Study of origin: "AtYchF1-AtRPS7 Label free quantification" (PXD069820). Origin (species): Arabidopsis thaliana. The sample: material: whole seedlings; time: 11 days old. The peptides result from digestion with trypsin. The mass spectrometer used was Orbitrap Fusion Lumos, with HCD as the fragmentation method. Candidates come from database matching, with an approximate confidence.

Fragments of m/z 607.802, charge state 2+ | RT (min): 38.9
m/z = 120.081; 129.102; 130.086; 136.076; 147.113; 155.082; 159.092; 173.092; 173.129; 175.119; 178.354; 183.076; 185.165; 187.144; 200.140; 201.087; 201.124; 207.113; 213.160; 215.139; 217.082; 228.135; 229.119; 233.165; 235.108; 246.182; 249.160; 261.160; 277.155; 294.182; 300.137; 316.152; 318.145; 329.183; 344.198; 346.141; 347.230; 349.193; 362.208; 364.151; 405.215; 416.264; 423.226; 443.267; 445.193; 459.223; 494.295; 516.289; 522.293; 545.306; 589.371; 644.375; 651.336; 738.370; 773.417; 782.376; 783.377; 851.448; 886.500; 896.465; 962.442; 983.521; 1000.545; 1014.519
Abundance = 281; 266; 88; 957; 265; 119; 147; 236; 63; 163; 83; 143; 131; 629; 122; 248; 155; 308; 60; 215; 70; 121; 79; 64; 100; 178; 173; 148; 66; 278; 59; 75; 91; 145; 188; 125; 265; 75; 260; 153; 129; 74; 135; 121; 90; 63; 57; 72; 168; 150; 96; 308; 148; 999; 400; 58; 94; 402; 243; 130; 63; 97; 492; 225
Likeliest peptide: EAYLSEVEFK
How sure: very high, 99%
Alternatives: n/a
Modifications: none
Formula: C56H83N11O19
Theoretical neutral mass: 1213.5867 Da
Matched intensity: 52%
Bond coverage: 8 of 9
Order not shown by the fragments: E1-A2
Interpreted peaks:
147.113 → y1 +K
294.182 → y2 +F
423.226 → y3 +E
522.293 → y4 +V
651.336 → y5 +E
738.370 → y6 +S
851.448 → y7 +L
1014.519 → y8 +Y
201.087 → b2 +EA
364.151 → b3 +Y
129.102 → y1-18
130.086 → y1-17
277.155 → y2-17
405.215 → y3-18
183.076 → b2-18
346.141 → b3-18
459.223 → b4-18
173.092 → a2
173.129 → internal LS-28
201.124 → internal LS
207.113 → internal AY-28
217.082 → internal SE
229.119 → internal EV
235.108 → internal AY
316.152 → internal SEV
445.193 → internal SEVE
120.081 → imm. F
136.076 → imm. Y